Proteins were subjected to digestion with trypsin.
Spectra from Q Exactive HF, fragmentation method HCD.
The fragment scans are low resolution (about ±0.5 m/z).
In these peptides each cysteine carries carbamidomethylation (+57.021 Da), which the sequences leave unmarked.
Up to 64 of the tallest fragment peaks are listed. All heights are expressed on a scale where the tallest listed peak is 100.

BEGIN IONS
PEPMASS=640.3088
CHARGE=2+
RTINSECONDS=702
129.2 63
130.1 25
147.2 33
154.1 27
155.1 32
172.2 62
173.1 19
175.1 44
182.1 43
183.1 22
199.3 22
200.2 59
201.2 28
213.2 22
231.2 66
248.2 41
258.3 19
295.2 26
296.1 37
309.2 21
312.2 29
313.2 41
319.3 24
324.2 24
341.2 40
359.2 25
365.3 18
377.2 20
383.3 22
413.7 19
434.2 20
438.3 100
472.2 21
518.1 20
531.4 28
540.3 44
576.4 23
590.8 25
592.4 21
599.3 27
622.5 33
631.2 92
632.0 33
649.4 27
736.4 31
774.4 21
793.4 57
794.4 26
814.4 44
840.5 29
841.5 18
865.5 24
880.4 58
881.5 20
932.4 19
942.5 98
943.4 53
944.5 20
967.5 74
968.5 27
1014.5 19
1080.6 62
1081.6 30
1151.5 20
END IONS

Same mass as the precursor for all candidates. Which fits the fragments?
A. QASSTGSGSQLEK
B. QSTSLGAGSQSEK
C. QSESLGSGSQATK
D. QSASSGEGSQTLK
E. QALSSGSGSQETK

Candidate E, QALSSGSGSQETK. Totals of matched b and y ions: 6 for A, 4 for B, 7 for C, 4 for D and 16 for E.

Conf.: 0.99
Peaks accounted for:
* 967.5 = y10
* 1080.6 = y11
* 172.2 = a2
* 200.2 = b2
* 880.4 = y9
* 793.4 = y8
* 182.1 = b2-H2O
* 313.2 = b3
* 248.2 = y2
* 296.1 = b3-NH3
* 147.2 = y1
* 736.4 = y7
* 1081.6 = y11 iso1
* 649.4 = y6
* 968.5 = y10 iso1
* 295.2 = b3-H2O
* 794.4 = y8 iso1
* 359.2 = y3-H2O
* 576.4 = y12++
* 383.3 = b4-NH3
* 592.4 = y5
* 881.5 = y9 iso1
* 377.2 = y3
* 1151.5 = y12
* 1014.5 = b11-H2O